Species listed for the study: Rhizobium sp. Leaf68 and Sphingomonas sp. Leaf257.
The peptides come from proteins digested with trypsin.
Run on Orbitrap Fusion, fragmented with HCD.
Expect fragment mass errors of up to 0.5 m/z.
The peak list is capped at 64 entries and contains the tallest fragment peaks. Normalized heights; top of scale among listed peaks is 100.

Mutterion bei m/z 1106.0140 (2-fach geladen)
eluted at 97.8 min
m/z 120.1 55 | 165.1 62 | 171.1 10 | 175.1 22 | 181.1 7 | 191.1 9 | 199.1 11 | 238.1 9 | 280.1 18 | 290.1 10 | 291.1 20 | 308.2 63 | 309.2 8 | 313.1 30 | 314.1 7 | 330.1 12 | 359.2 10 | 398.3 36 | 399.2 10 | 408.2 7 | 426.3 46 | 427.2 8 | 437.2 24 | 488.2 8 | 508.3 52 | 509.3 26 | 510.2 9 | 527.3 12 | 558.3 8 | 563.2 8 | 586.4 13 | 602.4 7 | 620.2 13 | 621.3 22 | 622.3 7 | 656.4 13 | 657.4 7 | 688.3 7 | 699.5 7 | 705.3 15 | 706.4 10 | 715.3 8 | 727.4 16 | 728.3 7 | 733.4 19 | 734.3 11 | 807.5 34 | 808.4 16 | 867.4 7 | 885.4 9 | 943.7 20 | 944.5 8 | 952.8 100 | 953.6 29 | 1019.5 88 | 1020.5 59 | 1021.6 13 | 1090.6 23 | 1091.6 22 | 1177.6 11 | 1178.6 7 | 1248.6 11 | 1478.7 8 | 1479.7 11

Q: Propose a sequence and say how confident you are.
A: FC(+57.02)PTGGITEASAPDWLAFDR (near certain, 99%)

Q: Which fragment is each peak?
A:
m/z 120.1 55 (?) | 165.1 62 (?) | 171.1 10 (?) | 175.1 22 (y1) | 181.1 7 (?) | 191.1 9 (?) | 199.1 11 (?) | 238.1 9 (?) | 280.1 18 (a2) | 290.1 10 (b2-H2O or y2) | 291.1 20 (?) | 308.2 63 (b2) | 309.2 8 (?) | 313.1 30 (?) | 314.1 7 (?) | 330.1 12 (?) | 359.2 10 (?) | 398.3 36 (?) | 399.2 10 (?) | 408.2 7 (?) | 426.3 46 (?) | 427.2 8 (?) | 437.2 24 (y3) | 488.2 8 (b4-H2O) | 508.3 52 (y4) | 509.3 26 (?) | 510.2 9 (?) | 527.3 12 (?) | 558.3 8 (?) | 563.2 8 (b5) | 586.4 13 (?) | 602.4 7 (b6-H2O) | 620.2 13 (b6) | 621.3 22 (y5) | 622.3 7 (y5 13C) | 656.4 13 (?) | 657.4 7 (?) | 688.3 7 (?) | 699.5 7 (?) | 705.3 15 (a7) | 706.4 10 (?) | 715.3 8 (b7-H2O) | 727.4 16 (?) | 728.3 7 (?) | 733.4 19 (b7) | 734.3 11 (b7 13C) | 807.5 34 (y6) | 808.4 16 (y6 13C) | 867.4 7 (?) | 885.4 9 (?) | 943.7 20 (y18-H2O++) | 944.5 8 (?) | 952.8 100 (y18++) | 953.6 29 (?) | 1019.5 88 (y8) | 1020.5 59 (y8 13C) | 1021.6 13 (?) | 1090.6 23 (y9) | 1091.6 22 (?) | 1177.6 11 (y10) | 1178.6 7 (y10 13C) | 1248.6 11 (y11) | 1478.7 8 (y13) | 1479.7 11 (?)

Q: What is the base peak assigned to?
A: m/z 952.8 is assigned as y18++, that is, the last 18 residues (PTGGITEASAPDWLAFDR), charge 2+.

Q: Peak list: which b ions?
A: b2, b5, b6 and b7.

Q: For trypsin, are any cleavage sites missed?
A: None.